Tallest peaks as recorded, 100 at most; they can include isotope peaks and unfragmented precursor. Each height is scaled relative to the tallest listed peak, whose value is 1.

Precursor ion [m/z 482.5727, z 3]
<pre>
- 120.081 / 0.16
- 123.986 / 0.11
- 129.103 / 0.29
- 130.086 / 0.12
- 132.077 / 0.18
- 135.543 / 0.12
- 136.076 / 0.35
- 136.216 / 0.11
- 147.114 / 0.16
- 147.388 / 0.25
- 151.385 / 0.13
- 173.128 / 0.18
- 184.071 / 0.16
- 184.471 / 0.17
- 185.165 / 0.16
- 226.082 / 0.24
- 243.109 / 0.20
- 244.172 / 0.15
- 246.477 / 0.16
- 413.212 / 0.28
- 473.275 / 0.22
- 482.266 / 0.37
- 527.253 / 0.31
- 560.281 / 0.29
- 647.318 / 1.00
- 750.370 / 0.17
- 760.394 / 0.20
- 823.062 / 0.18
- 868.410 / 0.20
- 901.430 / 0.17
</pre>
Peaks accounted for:
ion	m/z
y_1 +K	147.114
y_3 +HE	413.212
y_4 +F	560.281
y_5 +S	647.318
y_6 +I	760.394
b_2 +NQ	243.109
y_1-H2O	129.103
y_1-NH3	130.086
b_2-NH3	226.082
b_8-H2O	868.410
immonium F	120.081
Best match: NQLSNEISFHEK
Posterior probability: 99%
Other contenders: -
Formula: C62H96N18O22 | Monoisotopic mass: 1444.6947 Da | Error: +1.1 ppm | Share of listed intensity explained: 46% | Bonds covered: 6 of 11 | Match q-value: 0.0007 | Protein match: Regulatory protein zeste (LOC113496584, A0A7E5VTL3) | Observed mass: 1444.696 Da | Order not fixed by the main ion series: N1-Q2, L3-E6, H10-E11

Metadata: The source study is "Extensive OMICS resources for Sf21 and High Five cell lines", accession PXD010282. Organisms in this study: Spodoptera frugiperda and Trichoplusia ni. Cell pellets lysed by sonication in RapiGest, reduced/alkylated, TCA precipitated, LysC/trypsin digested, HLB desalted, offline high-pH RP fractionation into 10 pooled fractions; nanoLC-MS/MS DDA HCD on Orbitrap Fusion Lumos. Proteolytic enzyme: trypsin. Multiply charged fragments may be listed at their singly charged m/z, since the data were charge-deconvoluted.